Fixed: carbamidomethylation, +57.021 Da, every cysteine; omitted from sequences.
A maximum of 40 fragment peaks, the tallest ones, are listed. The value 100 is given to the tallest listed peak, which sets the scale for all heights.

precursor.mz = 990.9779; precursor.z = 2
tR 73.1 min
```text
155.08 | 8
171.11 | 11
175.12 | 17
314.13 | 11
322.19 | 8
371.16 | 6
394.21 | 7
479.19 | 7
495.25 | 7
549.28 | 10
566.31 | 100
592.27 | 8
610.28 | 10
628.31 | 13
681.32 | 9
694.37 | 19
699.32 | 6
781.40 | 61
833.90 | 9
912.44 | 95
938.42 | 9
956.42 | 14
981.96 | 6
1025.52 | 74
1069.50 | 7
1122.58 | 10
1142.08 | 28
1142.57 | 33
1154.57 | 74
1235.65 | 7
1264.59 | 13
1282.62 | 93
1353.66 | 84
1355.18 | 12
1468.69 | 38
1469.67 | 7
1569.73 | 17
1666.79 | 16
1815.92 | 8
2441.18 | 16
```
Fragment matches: 175.12: y1, 322.19: y2, 566.31: y4, 694.37: y5, 781.40: y6, 912.44: y7, 1025.52: y8, 1154.57: y9, 1282.62: y10, 1353.66: y11, 1468.69: y12, 1569.73: y13, 1666.79: y14, 833.90: y14(2+), 171.11: b2, 956.42: b10, 1069.50: b11, 549.28: y4-NH3, 394.21: b5-H2O, 495.25: b6-H2O, 610.28: b7-H2O, 681.32: b8-H2O, 938.42: b10-H2O, 981.96: prec-H2O(2+), 155.08: internal GP, 314.13: internal PTD, 371.16: internal GPTD
Call: LGSGPTDAQEIMSQPFFR, 99%
Elemental formula: C87H133N23O28S; Intensity explained: 83%; Cleavages seen: 14 of 17; Protein: Protein kinase C-like (SMACR_04666, A0A8S8ZTD4); Residues: 1064-1081

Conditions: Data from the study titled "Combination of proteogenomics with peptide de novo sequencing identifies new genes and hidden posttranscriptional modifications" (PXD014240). Sample species: Sordaria macrospora. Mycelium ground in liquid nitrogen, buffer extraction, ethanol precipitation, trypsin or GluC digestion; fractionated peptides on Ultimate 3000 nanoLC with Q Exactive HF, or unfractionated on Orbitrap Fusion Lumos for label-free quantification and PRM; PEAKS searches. Sample details: strain: R19027 (wild type); genotype: wild type; genome: PRJNA391581; material: mycelium; time: 7 days; medium: BMM liquid medium; method: trypsin digestion, pH 8. The digestion used trypsin.